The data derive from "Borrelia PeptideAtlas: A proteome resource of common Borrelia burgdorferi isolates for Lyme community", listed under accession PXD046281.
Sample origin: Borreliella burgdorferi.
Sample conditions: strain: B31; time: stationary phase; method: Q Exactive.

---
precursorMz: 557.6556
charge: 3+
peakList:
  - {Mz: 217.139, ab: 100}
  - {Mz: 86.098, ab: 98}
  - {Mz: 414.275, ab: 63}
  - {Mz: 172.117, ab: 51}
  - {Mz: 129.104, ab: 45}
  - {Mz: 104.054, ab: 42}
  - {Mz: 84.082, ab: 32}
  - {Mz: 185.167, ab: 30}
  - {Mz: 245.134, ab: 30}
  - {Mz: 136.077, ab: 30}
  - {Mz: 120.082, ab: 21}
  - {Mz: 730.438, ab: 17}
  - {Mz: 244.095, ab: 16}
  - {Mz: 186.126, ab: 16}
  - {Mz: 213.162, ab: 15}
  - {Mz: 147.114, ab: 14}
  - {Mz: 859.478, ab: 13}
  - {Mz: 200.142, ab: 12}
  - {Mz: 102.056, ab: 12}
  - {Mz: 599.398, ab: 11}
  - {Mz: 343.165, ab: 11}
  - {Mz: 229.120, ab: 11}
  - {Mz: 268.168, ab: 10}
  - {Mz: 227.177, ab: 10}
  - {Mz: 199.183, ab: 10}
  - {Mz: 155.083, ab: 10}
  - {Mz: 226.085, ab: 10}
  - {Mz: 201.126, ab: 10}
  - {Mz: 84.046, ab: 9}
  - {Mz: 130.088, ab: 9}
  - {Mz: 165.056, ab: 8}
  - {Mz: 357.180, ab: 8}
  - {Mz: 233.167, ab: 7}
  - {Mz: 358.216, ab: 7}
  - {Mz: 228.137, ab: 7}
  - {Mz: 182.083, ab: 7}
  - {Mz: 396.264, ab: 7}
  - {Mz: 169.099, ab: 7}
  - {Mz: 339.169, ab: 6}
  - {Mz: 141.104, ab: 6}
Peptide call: no peptide assigned
Neutral mass: 1669.945 Da